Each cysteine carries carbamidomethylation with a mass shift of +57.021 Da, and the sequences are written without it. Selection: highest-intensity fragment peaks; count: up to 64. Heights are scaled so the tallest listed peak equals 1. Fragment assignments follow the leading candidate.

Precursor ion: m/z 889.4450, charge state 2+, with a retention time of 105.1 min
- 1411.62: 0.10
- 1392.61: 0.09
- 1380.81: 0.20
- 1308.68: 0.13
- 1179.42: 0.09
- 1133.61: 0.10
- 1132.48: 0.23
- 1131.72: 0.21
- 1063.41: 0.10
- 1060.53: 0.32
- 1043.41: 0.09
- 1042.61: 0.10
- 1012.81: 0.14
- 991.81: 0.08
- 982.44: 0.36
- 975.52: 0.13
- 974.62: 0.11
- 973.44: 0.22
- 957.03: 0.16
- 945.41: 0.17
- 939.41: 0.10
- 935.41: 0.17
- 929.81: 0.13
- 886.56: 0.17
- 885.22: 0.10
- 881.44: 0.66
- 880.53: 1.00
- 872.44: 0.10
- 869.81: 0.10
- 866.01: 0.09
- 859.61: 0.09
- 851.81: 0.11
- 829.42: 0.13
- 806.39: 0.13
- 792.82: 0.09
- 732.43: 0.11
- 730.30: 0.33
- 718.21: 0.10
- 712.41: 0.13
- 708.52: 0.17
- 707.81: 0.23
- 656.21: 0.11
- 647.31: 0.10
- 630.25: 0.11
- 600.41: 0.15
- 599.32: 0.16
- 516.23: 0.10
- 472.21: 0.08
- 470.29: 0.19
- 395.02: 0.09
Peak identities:
470.29 → y(4)
516.23 → b(5)-H2O
599.32 → y(5)
647.31 → b(6)
707.81 → y(14)++
730.30 → y(6)
829.42 → y(7)
880.53 → precursor-H2O++
973.44 → y(9)
974.62 → y(9) iso1
1060.53 → y(10)
1308.68 → b(13)
Proposed sequence: SFEGLIASGSVMETGHR (very high)
Modifications: none
Monoisotopic mass: 1776.8465 Da
Error: +16.3 ppm
Explained intensity: 36%
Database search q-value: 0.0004
Protein: Response regulator receiver modulated CBS domain protein (dsmv_1947, S7V4J1)

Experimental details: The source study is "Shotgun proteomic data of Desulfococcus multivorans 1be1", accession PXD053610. The sample was obtained from Desulfococcus multivorans DSM 2059. Conditions of this sample: strain: 1be1 (DSM 2059); material: cells; extract: whole-cell lysate, tryptic digest (soluble proteins, shotgun). Digested with trypsin. The mass spectrometer was Bruker Daltonics amaZon series. The fragment scans are low resolution (about ±0.5 m/z).